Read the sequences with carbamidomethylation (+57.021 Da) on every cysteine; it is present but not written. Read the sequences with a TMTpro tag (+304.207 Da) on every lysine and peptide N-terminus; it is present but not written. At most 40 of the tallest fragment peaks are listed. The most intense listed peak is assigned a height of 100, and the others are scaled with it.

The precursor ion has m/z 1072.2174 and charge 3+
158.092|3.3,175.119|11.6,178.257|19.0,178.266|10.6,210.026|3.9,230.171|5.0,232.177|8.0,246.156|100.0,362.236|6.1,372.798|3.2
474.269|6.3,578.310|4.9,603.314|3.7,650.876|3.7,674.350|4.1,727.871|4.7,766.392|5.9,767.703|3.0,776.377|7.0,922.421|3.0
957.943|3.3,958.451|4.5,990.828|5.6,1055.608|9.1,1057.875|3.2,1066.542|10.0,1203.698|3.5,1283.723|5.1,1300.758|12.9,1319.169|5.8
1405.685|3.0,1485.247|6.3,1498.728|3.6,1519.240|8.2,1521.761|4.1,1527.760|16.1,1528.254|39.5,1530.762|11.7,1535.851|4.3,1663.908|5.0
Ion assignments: y1-NH3 = 158.092, y1 = 175.119, y2 = 246.156, b1 = 362.236, y4 = 474.269, b3 = 578.310, y5 = 603.314, y9²⁺ = 650.876, y6 = 674.350, b5 = 766.392, b12²⁺ = 776.377, b14²⁺ = 922.421, b15²⁺ = 957.943, b15²⁺ isotope = 958.451, p-NH3³⁺ = 1066.542, y8 = 1203.698, y9-NH3 = 1283.723, y9 = 1300.758, y21²⁺ = 1319.169, b22²⁺ = 1485.247, y12 = 1663.908
Possible peptides:
#1 GSESTGPVTCRDEYAPPKAELDAR	confident
PTMs: only the fixed ones
Formula: C124[13C]14H222N34[15N]4O47S
Calculated monoisotopic mass: 3213.6221 Da
Matched intensity: 57%
Cleavages seen: 12 of 23
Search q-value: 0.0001
Protein's organism: Mus musculus
Observed mass: 3213.630 Da

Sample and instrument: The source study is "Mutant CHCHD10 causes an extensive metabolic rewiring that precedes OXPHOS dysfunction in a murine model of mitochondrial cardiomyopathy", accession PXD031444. This sample is of Mus musculus origin. Experimental condition: material: heart. Proteins were digested with trypsin. MS2 spectra: HCD, acquired on Orbitrap Fusion Lumos.